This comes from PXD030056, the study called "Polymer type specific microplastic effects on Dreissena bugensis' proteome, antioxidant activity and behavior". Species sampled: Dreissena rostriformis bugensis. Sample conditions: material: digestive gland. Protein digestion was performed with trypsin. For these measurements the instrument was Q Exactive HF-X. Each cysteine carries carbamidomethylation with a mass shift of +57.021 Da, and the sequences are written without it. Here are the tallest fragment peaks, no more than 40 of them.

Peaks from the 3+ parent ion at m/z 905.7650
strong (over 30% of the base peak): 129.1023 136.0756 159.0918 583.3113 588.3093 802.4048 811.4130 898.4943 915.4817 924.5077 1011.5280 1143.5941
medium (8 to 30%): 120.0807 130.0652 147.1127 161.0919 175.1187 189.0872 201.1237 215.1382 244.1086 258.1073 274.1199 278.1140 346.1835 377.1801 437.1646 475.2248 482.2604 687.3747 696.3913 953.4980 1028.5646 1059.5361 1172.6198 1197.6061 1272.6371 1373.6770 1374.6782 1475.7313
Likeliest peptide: TSSWEEIKQNGEDWTLN[Deamidated]ITSTFK (0.90)
Modified residues: deamidation on N17
Calculated monoisotopic mass: 2714.2712 Da
Mass error: +0.7 ppm
Explained intensity: 31%
Backbone bonds with an ion: 7 of 22
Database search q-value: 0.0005
Precursor neutral mass: 2714.273 Da
Annotated peaks: imm(F) (120.0807), y1-H2O (129.1023), y1 (147.1127), imm(W) (159.0918), a2 (161.0919), b2 (189.0872), b3-H2O (258.1073), y4 (482.2604), y5 (583.3113), y6 (696.3913), y7 (811.4130), y8 (924.5077)